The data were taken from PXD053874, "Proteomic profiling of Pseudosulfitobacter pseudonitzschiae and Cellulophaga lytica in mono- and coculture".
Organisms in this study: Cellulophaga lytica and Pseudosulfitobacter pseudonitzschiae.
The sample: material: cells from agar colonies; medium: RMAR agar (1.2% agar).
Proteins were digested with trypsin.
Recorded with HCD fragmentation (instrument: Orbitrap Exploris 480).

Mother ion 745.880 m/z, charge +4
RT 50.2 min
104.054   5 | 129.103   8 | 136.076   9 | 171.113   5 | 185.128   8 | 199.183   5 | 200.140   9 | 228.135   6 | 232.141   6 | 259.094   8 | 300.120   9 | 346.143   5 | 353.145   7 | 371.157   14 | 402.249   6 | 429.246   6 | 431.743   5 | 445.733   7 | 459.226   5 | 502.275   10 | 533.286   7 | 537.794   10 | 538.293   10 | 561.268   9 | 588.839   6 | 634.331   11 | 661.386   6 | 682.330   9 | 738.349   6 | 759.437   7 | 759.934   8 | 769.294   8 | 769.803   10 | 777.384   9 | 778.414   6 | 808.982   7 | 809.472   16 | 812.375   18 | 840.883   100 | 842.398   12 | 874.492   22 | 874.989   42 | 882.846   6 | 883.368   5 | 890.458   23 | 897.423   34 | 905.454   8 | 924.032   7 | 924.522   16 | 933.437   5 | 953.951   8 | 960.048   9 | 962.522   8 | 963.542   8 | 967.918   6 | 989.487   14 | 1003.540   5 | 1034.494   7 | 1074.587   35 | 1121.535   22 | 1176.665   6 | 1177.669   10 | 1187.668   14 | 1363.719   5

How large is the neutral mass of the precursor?
Take the m/z, subtract 1.00728, multiply what remains by 4, and you get 2979.491 Da.

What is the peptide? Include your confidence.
{"YKELQDIIAILGMEELSEEDKMAVGR": "firm, 99%"}

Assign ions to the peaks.
| m/z | ion |
|---|---|
| 104.054 | Imm-M |
| 136.076 | Imm-Y |
| 171.113 | LG internal |
| 185.128 | IA internal |
| 228.135 | AVG internal |
| 232.141 | y2 |
| 259.094 | EE internal |
| 402.249 | y4 |
| 445.733 | b7++ |
| 502.275 | b8++ |
| 533.286 | y5 |
| 537.794 | b9++ |
| 538.293 | b9++ isotope |
| 561.268 | y10++ |
| 661.386 | y6 |
| 682.330 | y12++ |
| 738.349 | y13-NH3++ |
| 777.384 | b6 |
| 812.375 | y14++ |
| 840.883 | y15++ |
| 890.458 | b7 |
| 897.423 | y16++ |
| 905.454 | y8 |
| 953.951 | y17++ |
| 989.487 | y18++ |
| 1003.540 | b8 |
| 1034.494 | y9 |
| 1074.587 | b9 |
| 1121.535 | y10 |
| 1187.668 | b10 |

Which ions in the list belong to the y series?
y2, y4, y5, y6, y8, y9, y10, y12, y14, y15, y16, y17 and y18.

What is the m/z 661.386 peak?
The peak at m/z 661.386 comes from y6, that is, the last 6 residues (KMAVGR), charge 1+.

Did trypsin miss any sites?
2 found, after K2 and K21.

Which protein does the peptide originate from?
ATP synthase subunit beta (atpD, F0RER9, Cellulophaga lytica), residues 406 to 431.